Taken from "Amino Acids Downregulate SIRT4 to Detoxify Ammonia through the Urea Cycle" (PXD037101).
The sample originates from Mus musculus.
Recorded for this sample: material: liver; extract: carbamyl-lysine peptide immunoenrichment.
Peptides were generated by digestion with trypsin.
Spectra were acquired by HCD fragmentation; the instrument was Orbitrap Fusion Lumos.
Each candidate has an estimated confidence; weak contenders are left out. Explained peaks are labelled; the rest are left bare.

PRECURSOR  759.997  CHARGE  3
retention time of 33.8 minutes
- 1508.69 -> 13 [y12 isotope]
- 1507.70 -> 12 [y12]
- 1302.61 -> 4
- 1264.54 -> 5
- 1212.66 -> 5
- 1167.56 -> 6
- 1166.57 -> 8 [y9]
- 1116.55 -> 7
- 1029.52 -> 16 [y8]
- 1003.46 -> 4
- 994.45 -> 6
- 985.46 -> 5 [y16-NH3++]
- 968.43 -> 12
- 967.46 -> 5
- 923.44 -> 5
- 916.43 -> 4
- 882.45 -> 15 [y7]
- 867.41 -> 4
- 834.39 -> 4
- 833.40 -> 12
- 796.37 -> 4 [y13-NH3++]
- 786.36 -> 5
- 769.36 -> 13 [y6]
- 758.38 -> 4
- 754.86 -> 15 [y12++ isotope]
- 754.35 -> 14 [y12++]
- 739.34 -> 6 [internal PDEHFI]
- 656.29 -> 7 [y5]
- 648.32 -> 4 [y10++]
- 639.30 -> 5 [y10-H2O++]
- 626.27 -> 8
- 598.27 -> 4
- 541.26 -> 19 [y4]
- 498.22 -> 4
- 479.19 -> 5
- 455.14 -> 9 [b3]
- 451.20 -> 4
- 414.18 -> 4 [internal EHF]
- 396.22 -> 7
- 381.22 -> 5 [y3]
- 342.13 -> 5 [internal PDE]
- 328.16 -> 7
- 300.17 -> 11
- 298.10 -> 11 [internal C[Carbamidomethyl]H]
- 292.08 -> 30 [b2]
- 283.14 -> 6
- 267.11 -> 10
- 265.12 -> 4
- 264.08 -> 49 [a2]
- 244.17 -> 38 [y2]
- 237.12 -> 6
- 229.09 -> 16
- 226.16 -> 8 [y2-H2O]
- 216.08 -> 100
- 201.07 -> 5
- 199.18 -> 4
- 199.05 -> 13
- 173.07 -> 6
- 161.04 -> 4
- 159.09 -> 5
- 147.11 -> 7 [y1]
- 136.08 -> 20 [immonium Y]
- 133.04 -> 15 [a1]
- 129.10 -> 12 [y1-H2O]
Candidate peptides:
#1 C[Carbamidomethyl]MYTNTPDEHFILDC[Carbamidomethyl]HPK 0.99
Monoisotopic mass: 2276.9653 Da | Bonds covered: 13 of 17 | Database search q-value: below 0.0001 | Taxon: Mus musculus | Observed mass: 2276.969 Da | Stretches of unproven order: C1-M2, T4-T6, P7-D8